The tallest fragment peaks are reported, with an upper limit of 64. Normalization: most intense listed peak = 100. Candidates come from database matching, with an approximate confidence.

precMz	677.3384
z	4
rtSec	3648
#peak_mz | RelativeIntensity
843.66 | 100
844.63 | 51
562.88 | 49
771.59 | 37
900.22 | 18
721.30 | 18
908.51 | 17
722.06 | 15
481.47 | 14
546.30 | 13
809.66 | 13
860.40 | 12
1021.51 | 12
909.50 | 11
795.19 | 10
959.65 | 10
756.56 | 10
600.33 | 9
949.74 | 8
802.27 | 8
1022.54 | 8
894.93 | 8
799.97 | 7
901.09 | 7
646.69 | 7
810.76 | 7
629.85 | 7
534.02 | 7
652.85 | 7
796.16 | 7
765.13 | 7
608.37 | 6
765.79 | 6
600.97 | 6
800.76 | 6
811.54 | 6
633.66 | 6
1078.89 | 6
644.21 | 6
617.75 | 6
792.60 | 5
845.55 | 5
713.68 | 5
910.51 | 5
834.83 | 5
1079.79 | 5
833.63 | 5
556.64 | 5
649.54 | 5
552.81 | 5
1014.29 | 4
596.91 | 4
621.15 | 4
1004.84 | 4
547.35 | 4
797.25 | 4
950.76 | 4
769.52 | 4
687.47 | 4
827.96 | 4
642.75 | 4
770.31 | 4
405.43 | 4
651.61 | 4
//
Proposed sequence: KFFQEEVLPFHAEWEKDGQVSR, 0.99
PTMs: none; Elemental formula: C125H180N32O36; Cleavages seen: 10 of 21; Order not fixed by the main ion series: F2-E6, A12-E13, W14-E15, K16-D17, G18-R22
Interpreted peaks: y12^3 at 481.47, y5 at 546.30, y5+i at 547.35, y14^3 at 562.88, y15^3 at 600.33, y11^2 at 652.85, y12^2 or b17^3 at 721.30, y13^2 at 795.19, b13^2 at 802.27, b6 at 809.66, b6+i at 810.76, y14^2 at 843.66, y21^3 at 860.40, y15^2 at 900.22, b7 at 908.51, b7+i at 909.50, y16^2 at 949.74, b15^2 at 959.65, b8 at 1021.51, b8+i at 1022.54

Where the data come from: The sample is from Gallus gallus. Recorded for this sample: material: spermatozoa. The protein sample was treated with trypsin for digestion. Acquisition was done on LTQ Orbitrap Velos. Fragments were measured at unit resolution, so match them within 0.5 m/z.